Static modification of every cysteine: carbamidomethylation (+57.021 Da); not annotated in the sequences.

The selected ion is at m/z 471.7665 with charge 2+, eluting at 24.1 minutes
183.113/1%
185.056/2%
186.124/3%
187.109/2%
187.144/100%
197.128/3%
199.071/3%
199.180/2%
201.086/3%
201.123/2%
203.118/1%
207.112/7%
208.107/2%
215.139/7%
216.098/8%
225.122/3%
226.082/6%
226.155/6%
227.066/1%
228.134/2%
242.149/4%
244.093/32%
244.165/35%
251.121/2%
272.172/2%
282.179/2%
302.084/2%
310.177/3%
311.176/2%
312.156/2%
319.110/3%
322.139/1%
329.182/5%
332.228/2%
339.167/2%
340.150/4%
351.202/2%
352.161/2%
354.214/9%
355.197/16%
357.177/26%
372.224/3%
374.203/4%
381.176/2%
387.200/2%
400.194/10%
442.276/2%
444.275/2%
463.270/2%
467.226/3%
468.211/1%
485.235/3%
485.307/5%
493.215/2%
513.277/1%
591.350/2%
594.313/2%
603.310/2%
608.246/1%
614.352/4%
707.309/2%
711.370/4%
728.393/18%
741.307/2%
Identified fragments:
y2: 244.165
y3: 372.224
y4: 485.307
y5: 614.352
y6: 728.393
b2: 215.139
b3: 329.182
y2-H2O: 226.155
y3-H2O: 354.214
y3-NH3: 355.197
y6-NH3: 711.370
b2-H2O: 197.128
b3-NH3: 312.156
a2: 187.144
internal NE-CO: 216.098
internal NE-H2O: 226.082
internal IN: 228.134
internal LQ: 242.149
internal NE: 244.093
internal INE-H2O: 339.167
internal INE: 357.177
internal NELQ: 485.235
Sequence: TINELQPK
Conf.: almost certain
Runners-up: n/a
Modifications: none | Theoretical neutral mass: 941.5182 Da | Precursor error: +0.3 ppm | Bonds covered: 5 of 7 | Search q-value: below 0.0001 | Taxon: Leishmania mexicana | Measured neutral mass: 941.518 Da | Residues the ladder does not order: T1-I2, P7-K8

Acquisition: Taxonomy: Leishmania mexicana MHOM/GT/2001/U1103. Sample conditions: strain: MHOM/GT/2001/U1103 Cas9 T7; material: flagellar skeletons (axonemes) of promastigotes; genotype: parental (Cas9 T7); extract: detergent- and salt-insoluble flagellar skeleton fraction. Digestion protease: trypsin. The spectra come from Q Exactive, and fragmentation was by HCD.